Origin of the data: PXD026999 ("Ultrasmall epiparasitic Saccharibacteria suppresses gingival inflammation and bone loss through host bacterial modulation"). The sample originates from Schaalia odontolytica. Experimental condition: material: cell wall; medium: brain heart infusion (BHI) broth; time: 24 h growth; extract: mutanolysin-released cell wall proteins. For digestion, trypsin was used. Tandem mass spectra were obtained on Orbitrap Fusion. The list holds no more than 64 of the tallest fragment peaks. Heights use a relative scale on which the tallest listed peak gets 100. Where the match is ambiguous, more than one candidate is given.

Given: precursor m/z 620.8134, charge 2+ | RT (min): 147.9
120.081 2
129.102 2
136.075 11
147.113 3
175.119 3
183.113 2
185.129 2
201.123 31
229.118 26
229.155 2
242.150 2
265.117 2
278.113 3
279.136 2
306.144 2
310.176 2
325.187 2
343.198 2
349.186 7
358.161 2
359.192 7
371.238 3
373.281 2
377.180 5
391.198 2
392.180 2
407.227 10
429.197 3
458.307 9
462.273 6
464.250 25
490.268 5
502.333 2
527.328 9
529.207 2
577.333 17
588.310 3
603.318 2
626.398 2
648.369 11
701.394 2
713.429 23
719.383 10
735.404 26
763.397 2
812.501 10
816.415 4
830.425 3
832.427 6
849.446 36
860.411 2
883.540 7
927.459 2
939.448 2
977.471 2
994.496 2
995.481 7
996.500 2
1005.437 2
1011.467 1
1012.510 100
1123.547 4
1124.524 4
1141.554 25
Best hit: VEYNSALGPYK, 0.99
Modified residues: none
Elemental formula: C57H85N13O18
Monoisotopic mass: 1239.6136 Da
Precursor error: -1.1 ppm
Intensity explained: 68%
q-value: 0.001
Precursor neutral mass: 1239.612 Da
Order taken from the database: none
Peak identities: 129.102 = y1-H2O, 136.075 = imm(Y), 147.113 = y1, 185.129 = AL internal, 201.123 = a2, 229.118 = b2, 242.150 = ALG internal, 278.113 = YN internal, 310.176 = y2, 392.180 = b3, 407.227 = y3, 464.250 = y4, 577.333 = y5, 648.369 = y6, 735.404 = y7, 832.427 = y8-NH3, 849.446 = y8, 994.496 = y9-H2O, 995.481 = y9-NH3, 1012.510 = y9, 1123.547 = y10-H2O, 1124.524 = y10-NH3, 1141.554 = y10